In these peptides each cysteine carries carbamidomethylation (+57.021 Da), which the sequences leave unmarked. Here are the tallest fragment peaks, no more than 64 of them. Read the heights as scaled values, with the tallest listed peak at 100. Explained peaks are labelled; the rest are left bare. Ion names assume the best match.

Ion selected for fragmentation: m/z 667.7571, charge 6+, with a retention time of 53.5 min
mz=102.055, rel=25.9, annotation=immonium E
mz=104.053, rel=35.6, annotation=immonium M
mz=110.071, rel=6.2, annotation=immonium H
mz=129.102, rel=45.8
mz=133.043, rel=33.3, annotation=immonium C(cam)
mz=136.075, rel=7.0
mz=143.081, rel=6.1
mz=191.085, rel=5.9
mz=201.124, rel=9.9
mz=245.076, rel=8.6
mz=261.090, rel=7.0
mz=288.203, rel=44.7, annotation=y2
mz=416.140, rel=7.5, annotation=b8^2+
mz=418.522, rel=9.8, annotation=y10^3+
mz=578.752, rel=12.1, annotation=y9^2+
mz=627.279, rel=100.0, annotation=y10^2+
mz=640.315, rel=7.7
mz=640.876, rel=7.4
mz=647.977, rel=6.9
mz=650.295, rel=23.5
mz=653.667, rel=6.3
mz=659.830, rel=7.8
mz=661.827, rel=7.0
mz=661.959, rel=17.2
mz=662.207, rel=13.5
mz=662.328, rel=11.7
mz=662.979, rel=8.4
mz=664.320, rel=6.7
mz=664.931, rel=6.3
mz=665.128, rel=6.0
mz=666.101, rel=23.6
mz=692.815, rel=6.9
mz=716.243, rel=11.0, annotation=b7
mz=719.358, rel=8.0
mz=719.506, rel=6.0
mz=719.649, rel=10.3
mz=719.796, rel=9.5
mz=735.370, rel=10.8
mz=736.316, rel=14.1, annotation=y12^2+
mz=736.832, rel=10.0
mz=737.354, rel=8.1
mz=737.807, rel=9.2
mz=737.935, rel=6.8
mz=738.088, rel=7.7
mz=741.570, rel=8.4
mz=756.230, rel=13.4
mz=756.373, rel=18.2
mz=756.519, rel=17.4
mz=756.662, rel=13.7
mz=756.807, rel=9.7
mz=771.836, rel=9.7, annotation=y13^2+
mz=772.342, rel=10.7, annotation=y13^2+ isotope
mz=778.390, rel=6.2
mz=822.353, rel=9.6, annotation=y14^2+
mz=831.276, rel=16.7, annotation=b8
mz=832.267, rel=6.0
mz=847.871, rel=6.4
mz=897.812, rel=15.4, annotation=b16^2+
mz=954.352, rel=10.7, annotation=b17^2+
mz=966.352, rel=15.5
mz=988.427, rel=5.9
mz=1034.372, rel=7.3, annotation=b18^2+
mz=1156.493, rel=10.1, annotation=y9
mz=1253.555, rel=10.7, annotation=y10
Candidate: SDHSSSDDESSKPCCDLCMCTASMPPQCHCADIR - 0.90
Modified residues: only the fixed ones
Elemental formula: C152H241N49O62S8
Theoretical neutral mass: 4000.4977 Da
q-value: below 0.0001

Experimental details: Recorded for this sample: material: tempeh; extract: SDS lysate, S-Trap tryptic peptides. The proteins were cleaved with trypsin. Fragment spectra were generated by HCD and measured on Orbitrap Exploris 480.